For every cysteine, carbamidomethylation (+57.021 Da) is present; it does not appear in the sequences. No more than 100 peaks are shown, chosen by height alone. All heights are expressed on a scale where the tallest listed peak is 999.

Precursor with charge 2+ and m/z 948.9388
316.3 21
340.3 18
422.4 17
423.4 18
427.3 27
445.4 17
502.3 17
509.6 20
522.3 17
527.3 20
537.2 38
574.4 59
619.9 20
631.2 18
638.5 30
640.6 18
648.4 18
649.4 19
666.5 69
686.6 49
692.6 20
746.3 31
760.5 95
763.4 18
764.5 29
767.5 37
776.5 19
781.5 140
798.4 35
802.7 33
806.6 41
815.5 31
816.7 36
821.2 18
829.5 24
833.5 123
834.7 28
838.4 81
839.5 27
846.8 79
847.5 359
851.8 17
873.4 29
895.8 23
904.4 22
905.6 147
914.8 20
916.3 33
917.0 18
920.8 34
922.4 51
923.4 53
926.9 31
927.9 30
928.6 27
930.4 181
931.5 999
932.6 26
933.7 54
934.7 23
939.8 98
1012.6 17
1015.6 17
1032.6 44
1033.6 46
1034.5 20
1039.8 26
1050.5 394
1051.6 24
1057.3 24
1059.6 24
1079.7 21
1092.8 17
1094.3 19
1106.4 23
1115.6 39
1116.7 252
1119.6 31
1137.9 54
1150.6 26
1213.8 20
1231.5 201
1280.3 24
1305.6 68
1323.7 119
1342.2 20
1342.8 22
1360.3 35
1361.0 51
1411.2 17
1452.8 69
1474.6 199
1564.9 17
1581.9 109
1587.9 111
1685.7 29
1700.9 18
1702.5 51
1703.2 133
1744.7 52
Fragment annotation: 316.3 -> y2, 445.4 -> y3, 574.4 -> y4, 760.5 -> y5, 847.5 -> y6, 1059.6 -> y8, 1116.7 -> y9, 1474.6 -> y12, 1587.9 -> y13, 666.5 -> b6, 781.5 -> b7, 838.4 -> b8, 1050.5 -> b10, 1323.7 -> b12, 1452.8 -> b13, 1581.9 -> b14, 427.3 -> y3-H2O, 829.5 -> y6-H2O, 928.6 -> y7-H2O, 1342.8 -> y11-H2O, 648.4 -> b6-H2O, 649.4 -> b6-NH3, 763.4 -> b7-H2O, 764.5 -> b7-NH3, 1032.6 -> b10-H2O, 1033.6 -> b10-NH3, 1119.6 -> b11-H2O, 638.5 -> a6, 939.8 -> precursor-H2O 2+, 839.5 -> b8 13C, 1034.5 -> b10-NH3 13C, 1051.6 -> b10 13C
Peptide call: GHDLNEDGLVSWEEYK(+6)
Probability correct: 0.99
PTMs: a heavy SILAC label on K16
Precursor mass error: -0.1 ppm
Bond coverage: 10 of 15
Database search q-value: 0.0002
Protein: Calumenin (Calu, O35887)
Position in protein: 115-130
Protein's organism: Mus musculus
Neutral mass: 1895.863 Da
Order not fixed by the main ion series: G1-D3, N5-E6, L9-V10, Y15-K16

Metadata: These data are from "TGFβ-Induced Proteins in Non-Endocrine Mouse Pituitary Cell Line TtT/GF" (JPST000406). The sample material stems from Mus musculus. Conditions of this sample: strain: TtT/GF; material: cultured cells; silac mix: vehicle (light) and TGFβ (heavy); fraction: fraction 2. The peptides come from proteins digested with trypsin. For these measurements the instrument was LTQ Orbitrap. MS2 resolution: low (0.5 m/z tolerance).